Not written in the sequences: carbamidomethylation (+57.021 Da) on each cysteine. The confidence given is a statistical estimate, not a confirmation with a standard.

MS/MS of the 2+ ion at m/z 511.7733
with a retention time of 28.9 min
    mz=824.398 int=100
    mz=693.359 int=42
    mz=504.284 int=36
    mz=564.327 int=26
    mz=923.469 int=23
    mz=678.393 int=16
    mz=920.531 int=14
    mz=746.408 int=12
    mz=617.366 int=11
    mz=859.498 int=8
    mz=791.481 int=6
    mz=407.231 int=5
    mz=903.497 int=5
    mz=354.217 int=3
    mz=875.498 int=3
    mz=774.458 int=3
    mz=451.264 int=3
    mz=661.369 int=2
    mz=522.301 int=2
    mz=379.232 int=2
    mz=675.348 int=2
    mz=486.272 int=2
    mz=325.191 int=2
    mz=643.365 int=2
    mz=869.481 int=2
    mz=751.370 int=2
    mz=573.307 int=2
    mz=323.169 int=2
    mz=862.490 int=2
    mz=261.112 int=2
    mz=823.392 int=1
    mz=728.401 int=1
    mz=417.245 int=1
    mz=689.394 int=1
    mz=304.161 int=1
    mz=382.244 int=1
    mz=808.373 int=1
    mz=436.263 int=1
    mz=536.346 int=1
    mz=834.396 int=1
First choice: VVMEFLER
P(correct): 99%
Not ruled out: none in contention
Chemical formula: C46H75N11O13S
Cleavages seen: 5 of 7
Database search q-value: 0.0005
Measured neutral mass: 1021.532 Da
Residues whose order the peaks leave open: E4-F5, E7-R8
Matched peaks: 304.161 = y(2)+; 417.245 = y(3)+; 675.348 = y(5)-H2O+; 693.359 = y(5)+; 824.398 = y(6)+; 923.469 = y(7)+

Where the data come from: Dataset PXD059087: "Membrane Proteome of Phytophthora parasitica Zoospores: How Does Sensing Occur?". The origin of the sample is Phytophthora nicotianae. Conditions of this sample: material: zoospore flagella membrane fraction; time: zoospore stage; medium: V8 liquid medium, then 2% water agar for 7 days, zoospores released in water; extract: membrane-enriched (Mem-PER), SDS-PAGE gel band in-gel tryptic digest. Proteins were proteolysed with trypsin. The experiment used timsTOF Pro as its mass spectrometer.